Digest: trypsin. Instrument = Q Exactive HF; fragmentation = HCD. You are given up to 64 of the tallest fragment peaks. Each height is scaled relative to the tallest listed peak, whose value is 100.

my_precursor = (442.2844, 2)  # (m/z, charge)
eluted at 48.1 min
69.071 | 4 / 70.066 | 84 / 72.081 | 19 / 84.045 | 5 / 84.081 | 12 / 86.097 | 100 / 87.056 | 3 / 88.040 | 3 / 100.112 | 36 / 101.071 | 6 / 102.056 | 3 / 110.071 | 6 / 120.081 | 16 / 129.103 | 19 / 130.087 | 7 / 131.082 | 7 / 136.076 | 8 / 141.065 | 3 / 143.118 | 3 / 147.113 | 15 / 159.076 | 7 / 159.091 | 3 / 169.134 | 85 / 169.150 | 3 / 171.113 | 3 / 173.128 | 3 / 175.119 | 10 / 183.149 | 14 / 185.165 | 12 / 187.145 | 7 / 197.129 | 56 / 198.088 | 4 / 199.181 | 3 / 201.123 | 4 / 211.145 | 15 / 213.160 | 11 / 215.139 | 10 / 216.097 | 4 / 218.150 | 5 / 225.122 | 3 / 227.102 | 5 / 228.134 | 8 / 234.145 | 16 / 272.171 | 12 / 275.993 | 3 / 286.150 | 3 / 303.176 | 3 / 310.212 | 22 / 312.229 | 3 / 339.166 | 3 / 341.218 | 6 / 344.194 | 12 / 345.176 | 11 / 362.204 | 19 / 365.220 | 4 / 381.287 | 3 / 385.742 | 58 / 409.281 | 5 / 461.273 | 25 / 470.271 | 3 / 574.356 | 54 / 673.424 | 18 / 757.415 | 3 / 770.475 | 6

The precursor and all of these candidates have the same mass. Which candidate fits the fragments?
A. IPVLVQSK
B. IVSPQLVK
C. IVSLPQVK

A, namely IPVLVQSK. Ion types: b and y; matched: 10 for A, 4 for B and 4 for C.

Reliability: 99%
Annotation:
| m/z | ion |
|---|---|
| 147.113 | y1 |
| 234.145 | y2 |
| 362.204 | y3 |
| 461.273 | y4 |
| 574.356 | y5 |
| 673.424 | y6 |
| 770.475 | y7 |
| 385.742 | y7++ |
| 211.145 | b2 |
| 310.212 | b3 |
| 129.103 | y1-H2O |
| 130.087 | y1-NH3 |
| 344.194 | y3-H2O |
| 345.176 | y3-NH3 |
| 183.149 | a2 |
| 169.134 | internal-PV-CO |
| 185.165 | internal-VL-CO |
| 197.129 | internal-PV |
| 198.088 | internal-QS-H2O |
| 213.160 | internal-VL |
| 216.097 | internal-QS |
| 228.134 | internal-VQ |
| 312.229 | internal-VLV |
| 341.218 | internal-LVQ |
| 409.281 | internal-PVLV |
| 70.066 | Imm-P |
| 72.081 | Imm-V |
| 84.045 | Imm-Q-NH3 |
| 84.081 | Imm-K-NH3 |
| 86.097 | Imm-L/I |
| 101.071 | Imm-Q |